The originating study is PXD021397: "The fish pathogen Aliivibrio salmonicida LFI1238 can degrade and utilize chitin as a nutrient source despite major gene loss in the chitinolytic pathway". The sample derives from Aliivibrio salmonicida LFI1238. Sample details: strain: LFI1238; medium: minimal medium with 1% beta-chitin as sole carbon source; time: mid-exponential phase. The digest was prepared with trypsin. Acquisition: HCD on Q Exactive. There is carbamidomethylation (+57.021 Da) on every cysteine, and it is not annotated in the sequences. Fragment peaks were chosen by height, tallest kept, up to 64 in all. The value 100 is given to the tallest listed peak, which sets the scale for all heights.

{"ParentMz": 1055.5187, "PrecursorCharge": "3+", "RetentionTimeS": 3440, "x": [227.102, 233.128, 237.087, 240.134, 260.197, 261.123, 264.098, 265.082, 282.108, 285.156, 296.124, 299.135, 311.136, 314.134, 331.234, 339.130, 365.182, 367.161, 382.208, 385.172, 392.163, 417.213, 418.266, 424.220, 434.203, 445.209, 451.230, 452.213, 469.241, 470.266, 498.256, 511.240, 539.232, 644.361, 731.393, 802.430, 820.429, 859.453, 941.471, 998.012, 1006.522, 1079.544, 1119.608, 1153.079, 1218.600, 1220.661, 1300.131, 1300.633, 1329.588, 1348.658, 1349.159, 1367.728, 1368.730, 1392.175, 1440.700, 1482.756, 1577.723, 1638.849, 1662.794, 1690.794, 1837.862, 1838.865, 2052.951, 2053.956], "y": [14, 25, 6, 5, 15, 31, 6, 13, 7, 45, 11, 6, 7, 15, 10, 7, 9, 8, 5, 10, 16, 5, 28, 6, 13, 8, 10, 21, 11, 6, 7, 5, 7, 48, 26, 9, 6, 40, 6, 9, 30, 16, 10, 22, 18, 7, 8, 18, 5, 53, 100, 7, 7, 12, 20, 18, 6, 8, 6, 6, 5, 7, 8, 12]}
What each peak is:
m/z 260.197: y2 +LK
m/z 331.234: y3 +A
m/z 418.266: y4 +S
m/z 644.361: y6 +PE
m/z 731.393: y7 +S
m/z 802.430: y8 +A
m/z 859.453: y9 +G
m/z 1006.522: y10 +F
m/z 1119.608: y11 +L
m/z 1220.661: y12 +T
m/z 1367.728: y13 +F
m/z 1482.756: y14 +D
m/z 1638.849: y15 +R
m/z 941.471: y17++ +QD
m/z 998.012: y18++ +L
m/z 1079.544: y19++ +Y
m/z 1153.079: y20++ +F
m/z 1218.600: y21++ +M
m/z 1300.131: y22++ +Y
m/z 1348.658: y23++ +P
m/z 1392.175: y24++ +S
m/z 1440.700: y25++ +P
m/z 285.156: b3 +IGN
m/z 382.208: b4 +P
m/z 469.241: b5 +S
m/z 365.182: b4-NH3
m/z 451.230: b5-H2O
m/z 452.213: b5-NH3
m/z 227.102: internal PE
m/z 233.128: internal PY-CO
m/z 261.123: internal PY
m/z 296.124: internal SPE-H2O
m/z 299.135: internal NPS
m/z 314.134: internal SPE
m/z 385.172: internal ASPE
m/z 392.163: internal PYM
m/z 445.209: internal PSPY
m/z 498.256: internal PESAL
m/z 539.232: internal PYMF
m/z 1300.633: y22++ 13C
m/z 1349.159: y23++ 13C
m/z 1368.730: y13 13C
Best candidate: IGNPSPYMFYLQDRDFTLFGASPESALK 99%
Elemental formula: C146H214N34O43S
Intensity explained: 84%
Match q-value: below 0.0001